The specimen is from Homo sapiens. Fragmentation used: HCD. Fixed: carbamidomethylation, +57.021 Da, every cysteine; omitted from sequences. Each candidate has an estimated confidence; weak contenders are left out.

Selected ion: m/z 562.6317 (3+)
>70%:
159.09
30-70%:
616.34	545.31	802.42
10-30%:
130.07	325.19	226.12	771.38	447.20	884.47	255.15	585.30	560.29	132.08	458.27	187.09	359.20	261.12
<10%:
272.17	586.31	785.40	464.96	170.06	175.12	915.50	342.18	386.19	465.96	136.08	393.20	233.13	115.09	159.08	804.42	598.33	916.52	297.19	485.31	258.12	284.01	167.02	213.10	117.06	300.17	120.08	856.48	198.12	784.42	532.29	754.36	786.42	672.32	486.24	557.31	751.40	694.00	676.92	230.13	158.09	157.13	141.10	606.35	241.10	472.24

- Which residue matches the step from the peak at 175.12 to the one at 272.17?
  The distance between the peaks is 97.05, which fits the residue mass of proline (P), 97.05.

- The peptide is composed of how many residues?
  The peptide is 14 residues long.

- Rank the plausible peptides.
  PQVPYWLWASVSPR
ID confidence: high
Next best: none found

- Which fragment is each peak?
  175.12 = y1 +R | 272.17 = y2 +P | 359.20 = y3 +S | 458.27 = y4 +V | 545.31 = y5 +S | 616.34 = y6 +A | 802.42 = y7 +W | 915.50 = y8 +L | 226.12 = b2 +PQ | 325.19 = b3 +V | 585.30 = b5 +PY | 771.38 = b6 +W | 884.47 = b7 +L | 158.09 = y1-NH3 | 255.15 = y2-NH3 | 342.18 = y3-NH3 | 598.33 = y6-H2O | 785.40 = y7-NH3 | 393.20 = y7-NH3^2 | 754.36 = b6-NH3 | 198.12 = a2 | 297.19 = a3 | 557.31 = a5 | 856.48 = a7 | 159.08 = AS internal | 230.13 = WA-CO internal | 233.13 = PY-CO internal | 258.12 = WA internal | 261.12 = PY internal | 300.17 = WL internal | 447.20 = PYW internal | 560.29 = PYWL internal | 136.08 = immonium Y | 159.09 = immonium W

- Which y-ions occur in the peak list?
  y1, y2, y3, y4, y5, y6, y7 and y8.

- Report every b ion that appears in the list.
  b2, b3, b5, b6 and b7.

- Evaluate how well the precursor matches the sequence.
  Calculated m/z: 562.6315; error: +0.4 ppm.